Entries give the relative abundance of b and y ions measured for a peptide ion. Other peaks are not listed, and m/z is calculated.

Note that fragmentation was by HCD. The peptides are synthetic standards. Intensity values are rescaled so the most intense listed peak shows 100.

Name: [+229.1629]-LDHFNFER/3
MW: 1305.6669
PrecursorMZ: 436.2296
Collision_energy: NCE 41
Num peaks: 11
175.1190 27 y1
226.1186 1 y3++
298.1737 7 b3++
304.1616 5 y2
343.2543 15 b1
451.2299 8 y3
458.2812 100 b2
565.2729 14 y4
595.3401 12 b3
712.3413 10 y5
849.4002 1 y6

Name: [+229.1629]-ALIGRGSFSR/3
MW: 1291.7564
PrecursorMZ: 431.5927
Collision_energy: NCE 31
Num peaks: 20
175.1190 48 y1
205.1133 2 y3++
248.6293 3 y4++
262.1510 9 y2
301.2073 24 b1
355.1906 3 y6++
370.7527 30 b5++
383.7014 5 y7++
399.2634 3 b6++
409.2194 17 y3
414.2914 100 b2
440.2434 7 y8++
442.7794 17 b7++
496.2514 16 y4
496.7854 19 y9++
516.3136 35 b8++
527.3754 30 b3
553.2729 71 y5
559.8296 57 b9++
584.3969 18 b4

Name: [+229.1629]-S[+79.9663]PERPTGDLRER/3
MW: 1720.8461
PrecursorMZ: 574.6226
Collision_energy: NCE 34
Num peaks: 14
175.1190 100 y1
287.1770 53 y4++
304.1616 8 y2
390.1862 59 b4++
397.1686 59 b1
472.2514 13 y8++
517.7471 4 b7++
550.3020 18 y9++
573.3467 29 y4
623.2639 8 b3
663.3497 56 y11++
709.8531 4 b10++
774.3745 10 b11++
943.4955 16 y8

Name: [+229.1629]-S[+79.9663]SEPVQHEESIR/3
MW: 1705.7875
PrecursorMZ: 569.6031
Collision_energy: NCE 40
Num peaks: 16
175.1190 80 y1
288.2030 5 y2
375.2350 20 y3
385.6932 34 y6++
397.1686 7 b1
484.2006 4 b2
504.2776 38 y4
547.7831 9 y9++
613.2432 100 b3
633.3203 66 y5
710.2960 4 b4
770.3792 64 y6
809.3644 19 b5
898.4377 24 y7
937.4230 9 b6
997.5061 4 y8

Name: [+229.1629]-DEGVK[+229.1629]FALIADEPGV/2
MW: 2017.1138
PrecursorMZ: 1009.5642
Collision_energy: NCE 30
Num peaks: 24
175.1077 5 y2
272.1605 66 y3
345.1971 7 b1
401.2031 3 y4
474.2397 7 b2
531.2612 2 b3
603.3502 20 b7++
630.3297 3 b4
659.8922 41 b8++
700.3512 2 y7
716.4342 43 b9++
751.9528 20 b10++
809.4662 100 b11++
873.9875 100 b12++
922.5139 6 b13++
951.0247 7 b14++
987.5875 5 b5
1134.6559 3 b6
1205.6930 6 b7
1318.7771 7 b8
1431.8612 7 b9
1502.8983 2 b10
1617.9252 5 b11
1746.9678 5 b12

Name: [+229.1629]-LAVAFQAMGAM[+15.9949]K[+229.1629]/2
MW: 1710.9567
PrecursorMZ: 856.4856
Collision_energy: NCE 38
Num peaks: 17
343.2543 74 b1
376.2757 53 y1
414.2914 100 b2
513.3598 80 b3
523.3112 7 y2
584.3969 71 b4
651.3697 12 y4
731.4653 29 b5
782.4102 5 y5
853.4473 10 y6
859.5239 36 b6
930.5610 29 b7
1061.6016 15 b8
1118.6229 13 b9
1128.5743 4 y8
1189.6600 7 b10
1199.6115 8 y9

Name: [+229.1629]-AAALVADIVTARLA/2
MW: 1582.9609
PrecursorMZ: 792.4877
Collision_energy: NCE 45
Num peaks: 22
203.1390 6 y2
301.2073 72 b1
359.2401 13 y3
372.2444 73 b2
430.2773 12 y4
443.2816 98 b3
531.3250 9 y5
556.3656 97 b4
630.3933 6 y6
655.4340 41 b5
691.4219 2 b12++
726.4711 14 b6
743.4774 70 y7
841.4981 100 b7
858.5043 6 y8
929.5414 8 y9
954.5822 10 b8
1028.6099 8 y10
1053.6505 2 b9
1141.6940 6 y11
1212.7311 4 y12
1283.7682 7 y13

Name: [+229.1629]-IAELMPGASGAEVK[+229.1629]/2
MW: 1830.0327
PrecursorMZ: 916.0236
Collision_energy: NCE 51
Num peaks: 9
343.2543 79 b1
376.2757 19 y1
414.2914 76 b2
475.3441 8 y2
543.3340 100 b3
604.3867 2 y3
656.4180 14 b4
732.4453 1 y5
787.4586 3 b5

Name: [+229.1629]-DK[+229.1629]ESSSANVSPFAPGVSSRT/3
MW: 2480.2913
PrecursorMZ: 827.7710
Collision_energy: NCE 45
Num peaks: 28
276.1666 7 y2
345.1971 38 b1
351.7312 8 b2++
352.1903 7 y7++
363.1987 8 y3
416.2525 27 b3++
450.2307 11 y4
459.7685 20 b4++
503.2845 32 b5++
546.8005 69 b6++
549.2991 7 y5
582.3190 42 b7++
606.3206 15 y6
639.3405 100 b8++
688.8748 8 b9++
702.4550 4 b2
703.3734 43 y7
732.3907 5 b10++
774.4105 16 y8
831.4976 6 b3
921.4789 9 y9
1018.5316 23 y10
1092.5938 6 b6
1105.5636 11 y11
1163.6309 4 b7
1204.6321 2 y12
1277.6737 9 b8
1318.6750 1 y13

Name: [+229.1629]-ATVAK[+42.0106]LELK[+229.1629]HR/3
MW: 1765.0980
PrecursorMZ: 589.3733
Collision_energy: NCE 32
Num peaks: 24
175.1190 100 y1
301.2073 24 b1
312.1779 11 y2
371.7367 13 b5++
391.7635 46 y4++
402.2550 13 b2
428.2787 4 b6++
456.2849 5 y5++
501.3234 17 b3
512.8269 7 y6++
572.3605 21 b4
597.8796 11 y7++
633.3982 10 y8++
669.4357 7 y3
682.9324 12 y9++
727.9709 37 b9++
733.4562 26 y10++
742.4661 25 b5
782.5198 18 y4
796.5004 47 b10++
855.5501 7 b6
911.5624 10 y5
984.5927 14 b7
1024.6465 6 y6

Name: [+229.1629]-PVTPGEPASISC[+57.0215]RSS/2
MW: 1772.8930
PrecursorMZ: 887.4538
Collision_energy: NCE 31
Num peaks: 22
327.2230 3 b1
349.1830 2 y3
426.2914 54 b2
509.2137 2 y4
527.3391 100 b3
596.2457 6 y5
624.2879 2 y12++
681.4133 4 b5
709.3298 3 y6
791.4164 23 b13++
796.3618 3 y7
810.4559 56 b6
834.9325 18 b14++
964.4517 48 y9
978.5458 7 b8
1065.5778 5 b9
1150.5157 3 y11
1178.6619 8 b10
1247.5685 56 y12
1265.6938 3 b11
1348.6162 15 y13
1447.6846 3 y14

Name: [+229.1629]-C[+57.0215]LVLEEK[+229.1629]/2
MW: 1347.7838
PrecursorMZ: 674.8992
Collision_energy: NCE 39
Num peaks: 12
376.2757 53 y1
390.2009 100 b1
503.2849 73 b2
505.3183 40 y2
602.3533 69 b3
634.3609 33 y3
715.4374 30 b4
747.4450 43 y4
844.4800 24 b5
846.5134 20 y5
959.5975 13 y6
973.5226 10 b6

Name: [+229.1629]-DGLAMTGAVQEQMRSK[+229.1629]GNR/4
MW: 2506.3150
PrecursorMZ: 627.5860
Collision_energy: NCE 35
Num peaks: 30
175.1190 63 y1
345.1971 22 b1
395.7403 4 y5++
402.2186 15 b2
402.5627 7 y8+++
445.5769 1 y9+++
488.2631 4 y10+++
515.3027 45 b3
521.2859 10 y11+++
539.3111 3 y7++
544.9649 7 y12+++
563.9720 9 y13+++
586.3398 100 b4
597.6546 15 y14+++
603.3403 7 y8++
641.3348 7 y15+++
665.0138 3 y16+++
667.8616 7 y9++
717.3802 28 b5
731.8909 22 y10++
778.4084 10 b18+++
781.4252 18 y11++
816.9437 9 y12++
818.4280 7 b6
845.4545 37 y13++
875.4494 12 b7
895.9783 28 y14++
946.4865 7 b8
961.4985 7 y15++
997.0171 6 y16++